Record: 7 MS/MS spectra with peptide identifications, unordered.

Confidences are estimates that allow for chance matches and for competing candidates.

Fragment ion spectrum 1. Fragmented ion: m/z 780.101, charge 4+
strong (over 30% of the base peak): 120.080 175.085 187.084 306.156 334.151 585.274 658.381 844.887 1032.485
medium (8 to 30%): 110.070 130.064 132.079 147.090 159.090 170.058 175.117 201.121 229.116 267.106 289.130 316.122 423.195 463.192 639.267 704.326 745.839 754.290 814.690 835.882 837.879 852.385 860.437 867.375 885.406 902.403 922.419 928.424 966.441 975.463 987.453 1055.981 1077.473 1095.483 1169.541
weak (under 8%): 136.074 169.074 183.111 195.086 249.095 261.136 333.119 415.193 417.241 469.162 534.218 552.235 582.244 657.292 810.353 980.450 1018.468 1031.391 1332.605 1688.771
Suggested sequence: FWEVISDEHGIDPTGTYHGDSDLQLER via the M+1 peak
Chance of being right: 90%
Other contenders: n/a
Ion assignments: [(110.070, "imm(H)"), (120.080, "imm(F)"), (136.074, "imm(Y)"), (159.090, "imm(W)"), (175.117, "y1"), (183.111, "int(IS-H2O)"), (195.086, "int(HG)"), (201.121, "int(IS)"), (229.116, "int(EV)"), (249.095, "int(EH-H2O)"), (267.106, "int(EH)"), (306.156, "a2"), (334.151, "b2"), (415.193, "int(WEV)"), (417.241, "y3"), (423.195, "int(HGID)"), (463.192, "b3"), (469.162, "int(SDEH)"), (585.274, "y10^2"), (657.292, "int(PTGTYH)"), (658.381, "y5"), (704.326, "y19^3"), (745.839, "y13^2"), (814.690, "y22^3"), (835.882, "y15-H2O^2"), (844.887, "y15^2"), (852.385, "y23^3"), (860.437, "y7"), (885.406, "y24^3"), (902.403, "y16^2"), (928.424, "y25^3"), (975.463, "y8"), (987.453, "y18^2"), (1032.485, "y9"), (1055.981, "y19^2"), (1169.541, "y10"), (1332.605, "y11"), (1688.771, "y15")]

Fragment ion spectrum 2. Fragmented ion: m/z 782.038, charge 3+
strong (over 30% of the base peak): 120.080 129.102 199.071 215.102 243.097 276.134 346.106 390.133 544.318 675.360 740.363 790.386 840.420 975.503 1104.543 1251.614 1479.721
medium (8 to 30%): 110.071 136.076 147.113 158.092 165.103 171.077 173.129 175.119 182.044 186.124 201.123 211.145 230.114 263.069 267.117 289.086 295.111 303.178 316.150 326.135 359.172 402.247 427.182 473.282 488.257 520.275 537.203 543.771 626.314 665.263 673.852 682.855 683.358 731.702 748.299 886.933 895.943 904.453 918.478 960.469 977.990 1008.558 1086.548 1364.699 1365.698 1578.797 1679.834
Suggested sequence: (+42.01)-TDMFQTVDLFEGKDMAAVQR
Chance of being right: 99%
Other contenders: n/a
Ion assignments: [(120.080, "imm(F)"), (158.092, "y1-NH3"), (173.129, "int(TV-CO)"), (175.119, "y1"), (186.124, "int(GK)"), (201.123, "int(TV)"), (215.102, "int(VD)"), (230.114, "int(QT)"), (276.134, "int(FQ)"), (303.178, "y2"), (316.150, "int(TVD)"), (390.133, "b3"), (402.247, "y3"), (473.282, "y4"), (488.257, "y9^2"), (537.203, "b4"), (543.771, "y10-H2O^2"), (544.318, "y5"), (626.314, "y11^2"), (665.263, "b5"), (673.852, "y12-H2O^2"), (675.360, "y6"), (682.855, "y12^2"), (683.358, "y12^2 13C"), (740.363, "y13^2"), (748.299, "b6-H2O"), (790.386, "y7"), (840.420, "y15^2"), (895.943, "y16-NH3^2"), (904.453, "y16^2"), (918.478, "y8"), (975.503, "y9"), (977.990, "y17^2"), (1086.548, "y10-H2O"), (1104.543, "y10"), (1251.614, "y11"), (1364.699, "y12"), (1365.698, "y12 13C"), (1479.721, "y13"), (1578.797, "y14"), (1679.834, "y15")]

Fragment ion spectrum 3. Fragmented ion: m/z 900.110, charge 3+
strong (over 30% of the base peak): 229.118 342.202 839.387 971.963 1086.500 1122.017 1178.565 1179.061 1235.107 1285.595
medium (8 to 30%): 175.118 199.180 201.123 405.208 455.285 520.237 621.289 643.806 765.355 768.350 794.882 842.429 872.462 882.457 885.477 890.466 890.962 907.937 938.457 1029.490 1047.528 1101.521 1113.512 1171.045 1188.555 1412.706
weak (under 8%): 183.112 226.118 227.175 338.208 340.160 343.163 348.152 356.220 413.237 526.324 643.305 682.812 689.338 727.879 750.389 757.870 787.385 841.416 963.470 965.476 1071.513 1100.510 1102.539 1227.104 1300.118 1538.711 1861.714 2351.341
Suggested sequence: VEIIANDQGNRTTPSYVAFTDTER via the M+1 peak
Chance of being right: 90%
Other contenders: n/a
Ion assignments: [(175.118, "y1"), (199.180, "int(II-CO)"), (201.123, "a2"), (227.175, "int(II)"), (229.118, "b2"), (338.208, "int(EII-H2O)"), (342.202, "b3"), (348.152, "int(PSY)"), (356.220, "int(EII)"), (405.208, "y3"), (455.285, "b4"), (520.237, "y4"), (526.324, "b5"), (621.289, "y5"), (643.305, "y11^2"), (643.806, "y11^2 13C"), (768.350, "y6"), (839.387, "y7"), (907.937, "y16^2"), (938.457, "y8"), (965.476, "b18^2"), (971.963, "y17^2"), (1029.490, "y18^2"), (1086.500, "y19^2"), (1101.521, "y9"), (1113.512, "y20-NH3^2"), (1122.017, "y20^2"), (1178.565, "y21^2"), (1179.061, "y21^2 13C"), (1188.555, "y10"), (1235.107, "y22^2"), (1285.595, "y11"), (1412.706, "b13")]

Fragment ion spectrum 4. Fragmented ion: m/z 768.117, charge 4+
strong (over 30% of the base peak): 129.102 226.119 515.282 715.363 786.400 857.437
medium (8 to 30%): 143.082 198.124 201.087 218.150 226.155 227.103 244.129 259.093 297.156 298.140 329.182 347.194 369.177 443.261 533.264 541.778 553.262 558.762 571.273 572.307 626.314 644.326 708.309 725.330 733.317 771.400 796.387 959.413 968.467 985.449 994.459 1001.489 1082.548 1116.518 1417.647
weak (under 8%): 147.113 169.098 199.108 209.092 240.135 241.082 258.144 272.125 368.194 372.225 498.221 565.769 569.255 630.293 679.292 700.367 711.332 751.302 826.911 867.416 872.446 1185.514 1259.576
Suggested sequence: DKKAEGAATEEEGTPKESEPQAAAEPAEAK
Chance of being right: 99%
Other contenders: n/a
Ion assignments: [(129.102, "y1-H2O"), (143.082, "int(AA)"), (147.113, "y1"), (169.098, "int(PA)"), (199.108, "int(TP)"), (201.087, "int(AE)"), (218.150, "y2"), (226.119, "b2-H2O"), (226.155, "int(PK)"), (227.103, "b2-NH3"), (241.082, "int(EE-H2O)"), (244.129, "b2"), (258.144, "y5^2"), (259.093, "int(EE)"), (272.125, "int(AAE)"), (297.156, "int(PQA)"), (298.140, "int(AEP)"), (329.182, "y3-H2O"), (347.194, "y3"), (368.194, "int(PQAA)"), (369.177, "int(AAEP)"), (372.225, "b3"), (443.261, "b4"), (515.282, "y5"), (533.264, "y11-NH3^2"), (541.778, "y11^2"), (565.769, "b11^2"), (571.273, "int(PKESE)"), (572.307, "b5"), (626.314, "y6-H2O"), (630.293, "b12^2"), (644.326, "y6"), (700.367, "b7"), (715.363, "y7"), (771.400, "b8"), (786.400, "y8"), (826.911, "y16^2"), (857.437, "y9"), (872.446, "b9"), (968.467, "y10-NH3"), (985.449, "b19-H2O^2"), (994.459, "b19^2"), (1001.489, "b10"), (1082.548, "y11"), (1259.576, "b12"), (1417.647, "b14")]

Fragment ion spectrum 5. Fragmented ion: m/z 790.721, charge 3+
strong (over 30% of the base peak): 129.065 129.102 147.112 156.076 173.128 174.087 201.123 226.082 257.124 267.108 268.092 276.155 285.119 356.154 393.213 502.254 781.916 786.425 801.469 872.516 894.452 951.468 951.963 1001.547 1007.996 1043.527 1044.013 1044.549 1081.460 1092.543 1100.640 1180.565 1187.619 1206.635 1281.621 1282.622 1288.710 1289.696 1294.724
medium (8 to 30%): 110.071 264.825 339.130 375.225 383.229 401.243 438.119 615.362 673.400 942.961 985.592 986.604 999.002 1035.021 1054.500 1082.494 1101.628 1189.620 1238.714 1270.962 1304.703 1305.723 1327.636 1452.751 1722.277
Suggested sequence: (+42.01)-NQALNTDNYGHDLASVQALQR
Chance of being right: 90%
Other contenders: n/a
Ion assignments: [(110.071, "imm(H)"), (129.065, "a1"), (257.124, "a2"), (267.108, "b2-H2O"), (268.092, "b2-NH3"), (285.119, "b2"), (339.130, "b3-NH3"), (356.154, "b3"), (401.243, "y7^2"), (615.362, "y5"), (801.469, "y7"), (872.516, "y8"), (894.452, "y16^2"), (942.961, "y17-NH3^2"), (951.468, "y17^2"), (951.963, "y17^2 13C"), (985.592, "y9"), (999.002, "y18-H2O^2"), (1007.996, "y18^2"), (1035.021, "y19-NH3^2"), (1043.527, "y19^2")]

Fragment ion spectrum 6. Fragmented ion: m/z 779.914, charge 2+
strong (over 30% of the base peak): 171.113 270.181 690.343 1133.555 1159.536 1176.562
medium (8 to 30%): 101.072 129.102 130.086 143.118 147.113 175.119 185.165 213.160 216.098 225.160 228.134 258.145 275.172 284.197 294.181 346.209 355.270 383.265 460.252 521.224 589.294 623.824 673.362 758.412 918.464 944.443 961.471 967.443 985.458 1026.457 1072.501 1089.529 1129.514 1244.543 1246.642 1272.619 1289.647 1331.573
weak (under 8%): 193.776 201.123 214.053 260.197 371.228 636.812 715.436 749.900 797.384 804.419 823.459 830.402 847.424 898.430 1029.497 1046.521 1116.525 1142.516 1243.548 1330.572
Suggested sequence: VAVLSQNR(+0.98)TENAQK
Chance of being right: 99%
Other contenders: n/a
Ion assignments: [(101.072, "imm(Q)"), (129.102, "y1-H2O"), (130.086, "y1-NH3"), (143.118, "a2"), (147.113, "y1"), (171.113, "b2"), (185.165, "int(VL-CO)"), (201.123, "int(LS)"), (213.160, "int(VL)"), (216.098, "int(SQ)"), (258.145, "y2-NH3"), (270.181, "b3"), (275.172, "y2"), (284.197, "int(AVL)"), (346.209, "y3"), (355.270, "a4"), (371.228, "int(AVLS)"), (383.265, "b4"), (460.252, "y4"), (589.294, "y5"), (636.812, "y11-NH3^2"), (690.343, "y6"), (830.402, "y7-NH3"), (847.424, "y7"), (944.443, "y8-NH3"), (961.471, "y8"), (1072.501, "y9-NH3"), (1089.529, "y9"), (1159.536, "y10-NH3"), (1176.562, "y10"), (1272.619, "y11-NH3"), (1289.647, "y11")]

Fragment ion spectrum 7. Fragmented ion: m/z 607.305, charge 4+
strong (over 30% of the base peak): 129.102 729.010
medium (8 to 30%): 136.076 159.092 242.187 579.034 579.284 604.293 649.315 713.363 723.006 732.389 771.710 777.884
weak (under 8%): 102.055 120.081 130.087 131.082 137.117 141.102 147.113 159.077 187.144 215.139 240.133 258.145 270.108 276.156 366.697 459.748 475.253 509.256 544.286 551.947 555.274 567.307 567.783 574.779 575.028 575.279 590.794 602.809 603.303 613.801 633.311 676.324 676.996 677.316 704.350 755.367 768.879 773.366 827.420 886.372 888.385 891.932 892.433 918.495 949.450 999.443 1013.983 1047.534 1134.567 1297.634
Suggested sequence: LKGTEDEVEKYSESVKEAQEK
Chance of being right: 99%
Other contenders: n/a
Ion assignments: [(102.055, "imm(E)"), (129.102, "y1-H2O"), (130.087, "y1-NH3"), (131.082, "int(GT-CO)"), (136.076, "imm(Y)"), (141.102, "b3-H2O^2"), (147.113, "y1"), (159.077, "int(GT)"), (242.187, "b2"), (258.145, "y2-H2O"), (276.156, "y2"), (366.697, "y6^2"), (459.748, "y8^2"), (475.253, "y4"), (551.947, "y14^3"), (567.783, "y10^2"), (579.034, "y20^4"), (579.284, "y20^4 13C"), (602.809, "p-H2O^4"), (604.293, "y5"), (633.311, "y16^3"), (649.315, "y11^2"), (676.324, "y17^3"), (704.350, "y12-H2O^2"), (713.363, "y12^2"), (729.010, "y19^3"), (732.389, "y6"), (755.367, "b7-H2O"), (768.879, "y13-H2O^2"), (771.710, "y20^3"), (773.366, "b7"), (777.884, "y13^2"), (827.420, "y14^2"), (891.932, "y15^2"), (892.433, "y15^2 13C"), (918.495, "y8"), (949.450, "y16^2"), (1013.983, "y17^2"), (1047.534, "y9"), (1134.567, "y10"), (1297.634, "y11")]

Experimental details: Organism of origin: Homo sapiens. Digestion was done with trypsin. Acquired with HCD fragmentation.